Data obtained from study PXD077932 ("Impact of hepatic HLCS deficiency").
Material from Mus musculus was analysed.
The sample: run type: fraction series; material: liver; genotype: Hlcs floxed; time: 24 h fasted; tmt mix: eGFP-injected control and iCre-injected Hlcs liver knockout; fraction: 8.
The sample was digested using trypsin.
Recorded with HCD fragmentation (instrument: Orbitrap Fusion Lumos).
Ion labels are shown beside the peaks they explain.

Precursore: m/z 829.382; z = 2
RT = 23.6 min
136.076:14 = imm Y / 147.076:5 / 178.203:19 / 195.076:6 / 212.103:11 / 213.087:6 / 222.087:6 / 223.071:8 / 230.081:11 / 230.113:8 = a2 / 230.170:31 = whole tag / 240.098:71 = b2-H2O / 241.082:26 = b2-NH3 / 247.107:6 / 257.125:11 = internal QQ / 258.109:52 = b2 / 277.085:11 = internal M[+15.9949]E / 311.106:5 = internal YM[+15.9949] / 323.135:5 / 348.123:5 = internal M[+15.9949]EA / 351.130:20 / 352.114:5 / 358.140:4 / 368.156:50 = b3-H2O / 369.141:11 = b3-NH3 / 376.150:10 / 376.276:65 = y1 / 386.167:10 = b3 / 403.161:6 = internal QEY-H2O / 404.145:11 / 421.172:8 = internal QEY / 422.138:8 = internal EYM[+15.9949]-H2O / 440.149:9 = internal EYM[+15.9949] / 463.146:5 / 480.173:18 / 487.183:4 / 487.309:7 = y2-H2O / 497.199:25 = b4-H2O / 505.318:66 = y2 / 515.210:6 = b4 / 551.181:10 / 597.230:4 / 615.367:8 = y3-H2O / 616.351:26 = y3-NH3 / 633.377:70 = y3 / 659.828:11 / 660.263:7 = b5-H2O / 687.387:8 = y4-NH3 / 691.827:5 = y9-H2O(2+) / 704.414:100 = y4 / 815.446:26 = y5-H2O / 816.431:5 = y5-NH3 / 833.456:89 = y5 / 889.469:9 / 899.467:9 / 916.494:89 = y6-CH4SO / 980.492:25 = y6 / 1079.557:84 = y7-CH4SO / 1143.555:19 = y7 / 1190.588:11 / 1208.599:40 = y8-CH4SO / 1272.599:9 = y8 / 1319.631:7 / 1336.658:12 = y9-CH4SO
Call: EQQEYM[+15.9949]EAQEK[+229.1629]
Confidence: 0.99
Next best: none close
Formula: C66[13C]4H109N16[15N]O27S
Monoisotopic mass: 1656.7504 Da
Share of listed intensity explained: 84%
Precursor neutral mass: 1656.749 Da
Order taken from the database: E1-Q2